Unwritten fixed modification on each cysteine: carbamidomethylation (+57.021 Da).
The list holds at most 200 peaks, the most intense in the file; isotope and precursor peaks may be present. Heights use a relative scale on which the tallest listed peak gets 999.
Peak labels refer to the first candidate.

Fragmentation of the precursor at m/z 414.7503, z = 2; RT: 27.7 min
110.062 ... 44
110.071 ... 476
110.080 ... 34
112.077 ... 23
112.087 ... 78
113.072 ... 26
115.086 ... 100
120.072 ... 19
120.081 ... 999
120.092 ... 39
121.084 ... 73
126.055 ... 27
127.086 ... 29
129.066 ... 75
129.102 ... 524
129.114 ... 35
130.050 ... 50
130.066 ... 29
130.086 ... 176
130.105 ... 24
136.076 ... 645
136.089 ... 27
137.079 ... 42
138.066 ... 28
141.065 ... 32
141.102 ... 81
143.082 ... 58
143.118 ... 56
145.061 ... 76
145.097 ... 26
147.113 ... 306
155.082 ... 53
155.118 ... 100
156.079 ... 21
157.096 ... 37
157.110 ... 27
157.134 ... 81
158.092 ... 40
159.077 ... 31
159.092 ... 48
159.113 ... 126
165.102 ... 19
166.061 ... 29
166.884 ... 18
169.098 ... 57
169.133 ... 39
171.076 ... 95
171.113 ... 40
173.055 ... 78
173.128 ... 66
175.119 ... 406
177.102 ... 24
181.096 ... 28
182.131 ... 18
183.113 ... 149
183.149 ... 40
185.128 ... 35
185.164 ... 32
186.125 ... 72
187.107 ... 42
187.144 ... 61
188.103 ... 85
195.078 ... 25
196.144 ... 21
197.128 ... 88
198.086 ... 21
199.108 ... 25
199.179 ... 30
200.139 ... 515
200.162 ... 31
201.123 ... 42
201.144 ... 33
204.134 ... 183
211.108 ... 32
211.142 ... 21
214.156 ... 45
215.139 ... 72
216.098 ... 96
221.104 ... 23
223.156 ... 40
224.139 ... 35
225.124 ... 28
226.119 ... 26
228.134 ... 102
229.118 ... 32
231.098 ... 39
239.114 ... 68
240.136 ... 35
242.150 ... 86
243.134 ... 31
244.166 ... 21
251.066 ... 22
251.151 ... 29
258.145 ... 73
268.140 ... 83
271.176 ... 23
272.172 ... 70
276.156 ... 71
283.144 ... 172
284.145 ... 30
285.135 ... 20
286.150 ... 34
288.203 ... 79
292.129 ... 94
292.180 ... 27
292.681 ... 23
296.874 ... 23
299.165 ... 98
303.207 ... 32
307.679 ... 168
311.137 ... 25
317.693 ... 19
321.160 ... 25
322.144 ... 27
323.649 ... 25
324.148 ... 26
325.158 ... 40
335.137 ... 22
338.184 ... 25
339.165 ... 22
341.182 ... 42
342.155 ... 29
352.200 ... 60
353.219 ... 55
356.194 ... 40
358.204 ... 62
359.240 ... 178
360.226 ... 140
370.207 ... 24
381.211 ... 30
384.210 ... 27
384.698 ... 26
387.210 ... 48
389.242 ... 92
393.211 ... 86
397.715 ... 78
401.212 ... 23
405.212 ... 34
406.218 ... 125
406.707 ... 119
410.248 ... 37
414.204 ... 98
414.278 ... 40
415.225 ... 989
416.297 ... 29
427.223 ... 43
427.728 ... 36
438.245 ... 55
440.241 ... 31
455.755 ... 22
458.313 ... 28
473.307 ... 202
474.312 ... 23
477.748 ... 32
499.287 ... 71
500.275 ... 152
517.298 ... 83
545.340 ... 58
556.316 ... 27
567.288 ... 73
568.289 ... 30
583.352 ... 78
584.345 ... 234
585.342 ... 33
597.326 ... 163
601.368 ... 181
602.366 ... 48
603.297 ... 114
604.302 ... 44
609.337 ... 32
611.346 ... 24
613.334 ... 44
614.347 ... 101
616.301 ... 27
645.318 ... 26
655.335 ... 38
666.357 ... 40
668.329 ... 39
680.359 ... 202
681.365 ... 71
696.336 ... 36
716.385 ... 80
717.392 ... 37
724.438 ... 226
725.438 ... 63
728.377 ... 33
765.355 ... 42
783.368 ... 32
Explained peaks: 147.113 y1 +K | 204.134 y2 +G | 303.207 y3 +V | 360.226 y4 +G | 473.307 y5 +L | 601.368 y6 +Q | 228.134 b2 +NL | 356.194 b3 +Q | 129.102 y1-H2O | 130.086 y1-NH3 | 186.125 y2-H2O | 187.107 y2-NH3 | 584.345 y6-NH3 | 211.108 b2-NH3 | 338.184 b3-H2O | 339.165 b3-NH3 | 200.139 a2 | 201.144 a2 iso1 | 474.312 y5 iso1 | 602.366 y6 iso1
Matches: {"NLQLGVGK": 0.95}
Modified residues: none
Elemental formula: C36H65N11O11
Calculated monoisotopic mass: 827.4865 Da
Matched intensity: 19%
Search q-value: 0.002
Measured neutral mass: 827.486 Da

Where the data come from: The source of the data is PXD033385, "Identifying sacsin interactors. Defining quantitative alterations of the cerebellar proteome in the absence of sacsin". Organisms in this study: Homo sapiens and Mus musculus. Sample conditions: strain: C57BL/6; material: cerebellum; genotype: wild type; extract: whole tissue lysate (8 M urea); method: Orbitrap Exploris 480. For digestion, trypsin was used. The fragments were produced by HCD.